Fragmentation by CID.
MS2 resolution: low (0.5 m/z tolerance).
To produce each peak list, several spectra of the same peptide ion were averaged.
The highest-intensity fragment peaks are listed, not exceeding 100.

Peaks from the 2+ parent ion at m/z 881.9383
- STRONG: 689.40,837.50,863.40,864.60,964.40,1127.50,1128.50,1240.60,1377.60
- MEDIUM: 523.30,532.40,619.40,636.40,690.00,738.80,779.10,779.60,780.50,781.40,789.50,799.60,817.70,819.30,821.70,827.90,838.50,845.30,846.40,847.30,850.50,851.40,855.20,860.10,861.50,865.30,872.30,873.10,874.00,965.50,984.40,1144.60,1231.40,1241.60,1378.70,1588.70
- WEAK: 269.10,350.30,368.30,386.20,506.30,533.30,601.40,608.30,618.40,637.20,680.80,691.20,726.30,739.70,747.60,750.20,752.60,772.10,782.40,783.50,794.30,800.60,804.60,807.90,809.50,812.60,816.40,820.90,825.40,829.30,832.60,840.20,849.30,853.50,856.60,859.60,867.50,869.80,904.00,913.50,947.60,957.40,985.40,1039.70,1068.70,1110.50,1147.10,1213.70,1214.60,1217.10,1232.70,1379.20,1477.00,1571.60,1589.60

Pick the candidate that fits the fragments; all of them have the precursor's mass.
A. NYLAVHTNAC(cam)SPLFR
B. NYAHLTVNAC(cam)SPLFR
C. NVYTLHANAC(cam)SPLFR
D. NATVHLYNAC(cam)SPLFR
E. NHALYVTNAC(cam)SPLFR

Best fit: D
Match counts for b and y ions: 14 for A, 12 for B, 12 for C, 22 for D and 13 for E.

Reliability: very strong
Matched peaks:
* 532.40 = y4
* 779.60 = y6
* 850.50 = y7
* 964.40 = y8
* 1127.50 = y9
* 1240.60 = y10
* 1377.60 = y11
* 689.40 = y11²⁺
* 738.80 = y12²⁺
* 789.50 = y13²⁺
* 386.20 = b4
* 523.30 = b5
* 636.40 = b6
* 799.60 = b7
* 913.50 = b8
* 984.40 = b9
* 1144.60 = b10
* 1231.40 = b11
* 1588.70 = b14
* 601.40 = y5-H2O
* 947.60 = y8-NH3
* 1110.50 = y9-NH3
* 269.10 = b3-H2O
* 368.30 = b4-H2O
* 506.30 = b5-NH3
* 618.40 = b6-H2O
* 1213.70 = b11-H2O
* 1214.60 = b11-NH3
* 1571.60 = b14-NH3
* 608.30 = a6
* 619.40 = y5 or b6-NH3
* 873.10 = p-H2O²⁺
* 533.30 = y4+i
* 780.50 = y6+i
* 800.60 = b7+i
* 851.40 = y7+i
* 965.50 = y8+i
* 985.40 = b9+i
* 1128.50 = y9+i
* 1241.60 = y10+i
* 1378.70 = y11+i
* 1589.60 = b14+i